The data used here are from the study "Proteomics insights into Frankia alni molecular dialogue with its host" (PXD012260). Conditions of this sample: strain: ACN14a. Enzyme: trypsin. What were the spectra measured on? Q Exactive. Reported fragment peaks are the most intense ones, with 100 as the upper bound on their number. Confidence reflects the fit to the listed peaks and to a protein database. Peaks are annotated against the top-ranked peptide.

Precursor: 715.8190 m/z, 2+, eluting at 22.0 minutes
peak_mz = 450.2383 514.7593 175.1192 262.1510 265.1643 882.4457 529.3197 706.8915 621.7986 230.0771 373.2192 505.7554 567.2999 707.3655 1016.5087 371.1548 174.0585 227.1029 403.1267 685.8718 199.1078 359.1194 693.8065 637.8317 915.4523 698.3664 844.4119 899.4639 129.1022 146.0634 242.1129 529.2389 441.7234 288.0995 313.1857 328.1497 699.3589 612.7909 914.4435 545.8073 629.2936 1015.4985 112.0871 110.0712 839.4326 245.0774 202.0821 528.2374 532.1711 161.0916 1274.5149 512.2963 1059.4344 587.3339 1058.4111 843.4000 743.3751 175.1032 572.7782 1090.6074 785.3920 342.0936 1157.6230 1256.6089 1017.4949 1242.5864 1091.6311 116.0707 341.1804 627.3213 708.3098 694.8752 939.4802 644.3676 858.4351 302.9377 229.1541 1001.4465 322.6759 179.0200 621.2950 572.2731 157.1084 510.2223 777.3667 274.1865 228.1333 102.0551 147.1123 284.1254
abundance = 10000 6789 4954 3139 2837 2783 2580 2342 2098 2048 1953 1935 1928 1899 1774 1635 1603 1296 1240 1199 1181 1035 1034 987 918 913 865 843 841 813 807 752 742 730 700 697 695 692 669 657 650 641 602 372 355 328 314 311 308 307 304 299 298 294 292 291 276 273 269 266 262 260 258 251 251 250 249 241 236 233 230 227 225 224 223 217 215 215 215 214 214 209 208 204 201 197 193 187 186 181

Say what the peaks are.
175.12	y1+
373.22	y3+
529.32	y4+
899.46	y8+
450.24	y8++
514.76	y9++
572.27	y10++
629.29	y11++
174.06	b1+
288.10	b2+
403.13	b3+
532.17	b4+
1058.41	b9+
157.11	y1-H2O+
512.30	y4-NH3+
627.32	y5-NH3+
785.39	y7-NH3+
882.45	y8-NH3+
441.72	y8-NH3++
505.76	y9-H2O++
146.06	a1+
199.11	int(PT)
202.08	int(ND-CO)
227.10	int(EP)
230.08	int(ND)
245.08	int(DE)
284.13	int(EPG)
359.12	int(NDE)
371.15	int(PGTD)
102.06	imm. E
112.09	imm. R-NH3
572.78	y10++ isotope

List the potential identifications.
{"[Acetyl]-MNDEPGTDRPTR": "99%"}

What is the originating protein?
Secreted protein (FRAAL1879, Q0RPK2), residues 1 to 12.

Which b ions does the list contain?
b1, b2, b3, b4 and b9.